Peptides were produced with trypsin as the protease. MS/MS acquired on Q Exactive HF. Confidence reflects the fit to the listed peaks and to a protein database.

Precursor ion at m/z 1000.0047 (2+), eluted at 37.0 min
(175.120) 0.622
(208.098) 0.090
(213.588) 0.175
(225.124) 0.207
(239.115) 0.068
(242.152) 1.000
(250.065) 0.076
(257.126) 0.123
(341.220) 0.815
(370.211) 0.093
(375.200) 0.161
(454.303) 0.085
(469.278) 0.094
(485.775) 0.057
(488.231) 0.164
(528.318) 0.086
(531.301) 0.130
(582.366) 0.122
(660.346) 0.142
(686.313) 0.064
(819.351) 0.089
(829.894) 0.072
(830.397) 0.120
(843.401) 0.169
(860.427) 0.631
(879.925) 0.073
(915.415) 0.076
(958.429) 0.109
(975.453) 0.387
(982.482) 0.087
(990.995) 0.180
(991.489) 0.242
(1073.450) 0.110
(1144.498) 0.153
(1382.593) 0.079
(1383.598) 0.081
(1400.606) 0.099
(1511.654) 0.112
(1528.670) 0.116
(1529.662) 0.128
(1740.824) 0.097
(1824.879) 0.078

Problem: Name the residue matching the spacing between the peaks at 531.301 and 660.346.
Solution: The gap amounts to 129.045; the matching residue is glutamate (E) at residue mass 129.043.

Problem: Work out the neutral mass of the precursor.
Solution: 1997.995 Da, i.e. (m/z − 1.00728) × 2.

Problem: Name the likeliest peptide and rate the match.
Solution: IQVLQQQADDAEERAER, high

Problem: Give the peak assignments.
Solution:
y1	175.12
b2-NH3	225.12
b2	242.15
internal QQ	257.13
b3	341.22
internal LQQ	370.21
y3	375.20
b4	454.30
internal QVLQ	469.28
y8 2+	488.23
y4	531.30
b5	582.37
y5	660.35
y14 2+	829.89
y14 2+ iso1	830.40
y7-NH3	843.40
y7	860.43
y8-NH3	958.43
y8	975.45
parent-H2O 2+	991.00
parent-NH3 2+	991.49
y9-NH3	1073.45
y10-NH3	1144.50
y12-NH3	1400.61
y13-NH3	1528.67
y13-NH3 iso1	1529.66
y15-NH3	1740.82
b16	1824.88

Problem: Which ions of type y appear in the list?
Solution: y1, y3, y4, y5, y7, y8 and y14.